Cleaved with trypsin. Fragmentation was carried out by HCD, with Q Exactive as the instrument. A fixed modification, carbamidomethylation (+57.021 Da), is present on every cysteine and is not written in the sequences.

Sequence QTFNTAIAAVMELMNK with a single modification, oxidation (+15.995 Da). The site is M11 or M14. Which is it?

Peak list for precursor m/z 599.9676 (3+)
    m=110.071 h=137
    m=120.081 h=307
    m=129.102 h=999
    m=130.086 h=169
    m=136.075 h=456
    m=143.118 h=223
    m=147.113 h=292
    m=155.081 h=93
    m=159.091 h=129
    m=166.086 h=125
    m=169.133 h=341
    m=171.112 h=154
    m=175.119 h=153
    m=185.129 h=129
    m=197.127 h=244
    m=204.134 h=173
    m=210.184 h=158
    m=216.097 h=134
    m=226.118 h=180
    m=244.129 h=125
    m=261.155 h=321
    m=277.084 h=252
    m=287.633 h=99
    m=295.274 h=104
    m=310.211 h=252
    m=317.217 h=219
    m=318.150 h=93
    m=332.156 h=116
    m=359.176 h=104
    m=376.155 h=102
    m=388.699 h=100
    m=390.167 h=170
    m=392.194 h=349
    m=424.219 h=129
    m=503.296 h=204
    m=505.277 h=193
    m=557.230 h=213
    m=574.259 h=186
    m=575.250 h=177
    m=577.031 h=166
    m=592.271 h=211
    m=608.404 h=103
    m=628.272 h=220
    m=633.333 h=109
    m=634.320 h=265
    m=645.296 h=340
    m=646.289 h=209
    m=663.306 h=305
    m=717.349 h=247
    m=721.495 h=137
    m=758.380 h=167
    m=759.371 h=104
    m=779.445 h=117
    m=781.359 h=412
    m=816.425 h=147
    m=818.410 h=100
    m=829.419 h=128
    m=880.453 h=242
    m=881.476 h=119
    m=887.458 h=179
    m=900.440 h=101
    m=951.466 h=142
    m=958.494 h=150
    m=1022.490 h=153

M11 bears the modification, and the peptide is QTFNTAIAAVM(ox)ELMNK. Compatible with y3+ at 392.194, y4+ at 505.277 and y5+ at 634.320: M11. Not compatible: M14.

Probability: 0.99
Explained peaks: y1-H2O+ = 129.102; y6+ = 781.359; y3+ = 392.194; b6-H2O+ = 645.296; y2+ = 261.155; imm(F) = 120.081; b6+ = 663.306; y1+ = 147.113; y5+ = 634.320; b5+ = 592.271; b6-NH3+ = 646.289; y4+ = 505.277; b5-H2O+ = 574.259; y8-CH4SO+ = 887.458; b5-NH3+ = 575.250; internal M(ox)EL = 390.167; y1-NH3+ = 130.086; b7-H2O+ = 758.380; y9+ = 1022.490; y9-CH4SO+ = 958.494; y7-CH4SO+ = 816.425; y8+ = 951.466; b8-H2O+ = 829.419; y2-NH3+ = 244.129; b3-H2O+ = 359.176; b7-NH3+ = 759.371; internal VM(ox)E = 376.155; b9-H2O+ = 900.440